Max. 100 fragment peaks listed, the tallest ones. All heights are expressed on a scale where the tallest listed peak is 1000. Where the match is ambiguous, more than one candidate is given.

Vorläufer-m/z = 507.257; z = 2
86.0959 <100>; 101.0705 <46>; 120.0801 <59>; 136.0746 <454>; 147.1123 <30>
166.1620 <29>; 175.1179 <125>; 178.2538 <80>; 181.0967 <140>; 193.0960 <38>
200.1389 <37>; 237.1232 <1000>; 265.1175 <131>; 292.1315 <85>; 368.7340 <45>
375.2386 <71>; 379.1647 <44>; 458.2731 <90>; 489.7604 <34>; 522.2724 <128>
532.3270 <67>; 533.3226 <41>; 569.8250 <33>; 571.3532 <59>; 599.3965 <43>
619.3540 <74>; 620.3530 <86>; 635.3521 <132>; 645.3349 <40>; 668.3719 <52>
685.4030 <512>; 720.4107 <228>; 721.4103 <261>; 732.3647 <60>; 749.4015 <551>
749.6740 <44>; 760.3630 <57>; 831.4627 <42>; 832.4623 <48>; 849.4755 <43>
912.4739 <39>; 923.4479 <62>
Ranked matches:
- TYNLM[Oxidation]SLR [almost certain]
Calculated mass: 1012.5012 Da
Explained intensity: 64%
Bonds covered: 6 of 7
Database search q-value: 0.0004
Measured neutral mass: 1012.499 Da
Explained peaks:
- 175.1179: y1
- 375.2386: y3
- 522.2724: y4
- 635.3521: y5
- 749.4015: y6
- 912.4739: y7
- 265.1175: b2
- 379.1647: b3
- 458.2731: y4-CH4SO
- 685.4030: y6-CH4SO
- 732.3647: y6-NH3
- 237.1232: a2
- 86.0959: imm(L/I)
- 136.0746: imm(Y)

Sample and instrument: Recorded for this sample: organism: Saccharomyces cerevisiae. Proteolysis: trypsin. The technique used to fragment the peptides was HCD.